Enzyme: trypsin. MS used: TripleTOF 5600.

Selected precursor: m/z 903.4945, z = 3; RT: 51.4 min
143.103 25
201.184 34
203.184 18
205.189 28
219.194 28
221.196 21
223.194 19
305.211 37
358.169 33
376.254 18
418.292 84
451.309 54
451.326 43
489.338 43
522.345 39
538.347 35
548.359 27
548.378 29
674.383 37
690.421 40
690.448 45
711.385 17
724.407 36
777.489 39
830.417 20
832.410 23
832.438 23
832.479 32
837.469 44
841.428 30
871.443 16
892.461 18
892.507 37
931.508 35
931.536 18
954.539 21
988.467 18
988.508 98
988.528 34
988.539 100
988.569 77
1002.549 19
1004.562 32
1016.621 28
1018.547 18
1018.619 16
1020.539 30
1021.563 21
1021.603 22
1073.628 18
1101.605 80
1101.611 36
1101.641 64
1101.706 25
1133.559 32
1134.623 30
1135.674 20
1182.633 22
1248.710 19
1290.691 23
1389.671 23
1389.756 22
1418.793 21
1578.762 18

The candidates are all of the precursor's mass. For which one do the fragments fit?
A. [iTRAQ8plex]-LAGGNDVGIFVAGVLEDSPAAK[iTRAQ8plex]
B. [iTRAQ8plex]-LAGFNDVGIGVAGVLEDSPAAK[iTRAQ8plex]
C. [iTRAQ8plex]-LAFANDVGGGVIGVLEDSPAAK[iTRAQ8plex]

Choose A, [iTRAQ8plex]-LAGGNDVGIFVAGVLEDSPAAK[iTRAQ8plex]. Matched b and y ions per candidate: 15 for A, 11 for B and 11 for C.

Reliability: strong
Peak assignments: cleaved tag 305.211, b1 418.292, y1 451.326, b2 489.338, y2 522.345, y4 690.448, y5 777.489, b6 832.438, y6 892.507, b7 931.508, b8 988.539, y7 1021.563, a9 1073.628, y20-H2O(2+) 1101.605, b9 1101.611, y8 1134.623, b10 1248.710, b12 1418.793